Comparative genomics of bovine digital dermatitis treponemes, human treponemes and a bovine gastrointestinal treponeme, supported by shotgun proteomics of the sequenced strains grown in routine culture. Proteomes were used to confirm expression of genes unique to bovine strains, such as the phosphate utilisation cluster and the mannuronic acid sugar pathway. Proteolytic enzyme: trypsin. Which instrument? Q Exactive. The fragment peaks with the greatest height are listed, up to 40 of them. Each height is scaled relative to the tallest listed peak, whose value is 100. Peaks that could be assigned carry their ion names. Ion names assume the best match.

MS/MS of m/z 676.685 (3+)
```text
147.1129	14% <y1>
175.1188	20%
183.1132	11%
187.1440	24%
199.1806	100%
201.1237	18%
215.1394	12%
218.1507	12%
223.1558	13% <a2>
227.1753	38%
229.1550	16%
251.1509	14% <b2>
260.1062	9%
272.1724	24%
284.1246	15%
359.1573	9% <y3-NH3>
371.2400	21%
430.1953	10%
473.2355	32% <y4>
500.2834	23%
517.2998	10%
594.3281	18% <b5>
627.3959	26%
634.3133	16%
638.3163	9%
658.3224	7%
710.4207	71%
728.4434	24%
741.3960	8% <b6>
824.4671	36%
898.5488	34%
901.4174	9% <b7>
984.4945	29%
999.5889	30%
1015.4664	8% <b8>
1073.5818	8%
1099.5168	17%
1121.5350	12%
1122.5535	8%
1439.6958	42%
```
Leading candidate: HITELFC(cam)NLADLKPNDK
Estimated confidence: high, 85%
Not ruled out: none close
PTMs: carbamidomethylation on C7 | Molecular formula: C89H142N24O28S | Monoisotopic mass: 2027.0146 Da | Share of listed intensity explained: 15% | Order not shown by the fragments: H1-I2, T3-L5, L9-K13, P14-D16